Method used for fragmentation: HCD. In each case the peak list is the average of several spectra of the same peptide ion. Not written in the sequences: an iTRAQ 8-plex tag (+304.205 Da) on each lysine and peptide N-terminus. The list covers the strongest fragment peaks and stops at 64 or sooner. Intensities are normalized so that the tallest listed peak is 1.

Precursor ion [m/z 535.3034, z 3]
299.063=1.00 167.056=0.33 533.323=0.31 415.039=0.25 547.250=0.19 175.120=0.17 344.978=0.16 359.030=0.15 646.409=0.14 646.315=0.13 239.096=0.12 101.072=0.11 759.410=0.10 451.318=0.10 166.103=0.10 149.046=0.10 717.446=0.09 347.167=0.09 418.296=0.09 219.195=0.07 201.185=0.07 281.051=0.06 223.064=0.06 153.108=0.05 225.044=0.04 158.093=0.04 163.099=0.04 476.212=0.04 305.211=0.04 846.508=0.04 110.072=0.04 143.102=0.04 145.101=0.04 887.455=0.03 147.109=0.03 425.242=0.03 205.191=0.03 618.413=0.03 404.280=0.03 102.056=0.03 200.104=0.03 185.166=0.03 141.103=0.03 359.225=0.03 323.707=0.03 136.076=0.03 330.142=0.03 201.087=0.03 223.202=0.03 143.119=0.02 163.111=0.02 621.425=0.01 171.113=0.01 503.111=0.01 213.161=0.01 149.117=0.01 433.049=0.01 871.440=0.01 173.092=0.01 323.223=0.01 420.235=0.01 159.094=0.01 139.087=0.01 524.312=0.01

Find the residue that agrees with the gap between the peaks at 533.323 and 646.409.
Measured gap 113.086 versus residue mass 113.084: a match to leucine or isoleucine (L/I).

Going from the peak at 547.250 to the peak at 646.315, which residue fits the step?
With a residue mass of 99.068, valine (V) matches the gap of 99.065.

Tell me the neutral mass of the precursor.
Computed: 1602.888 Da. Method: (m/z − 1.00728) × 3.

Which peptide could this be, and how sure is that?
LDLAQLVAEGDR
Estimated probability: 0.99
Alternatives: nothing close

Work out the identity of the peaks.
175.120 [y_1 +R]; 347.167 [y_3 +GD]; 476.212 [y_4 +E]; 547.250 [y_5 +A]; 646.315 [y_6 +V]; 759.410 [y_7 +L]; 887.455 [y_8 +Q]; 418.296 [b_1 +L]; 533.323 [b_2 +D]; 646.409 [b_3 +L]; 717.446 [b_4 +A]; 158.093 [y_1-NH3]; 330.142 [y_3-NH3]; 618.413 [a_3]; 101.072 [Q immonium]; 102.056 [E immonium]; 305.211 [cleaved tag]; 159.094 [y_1-NH3 isotope]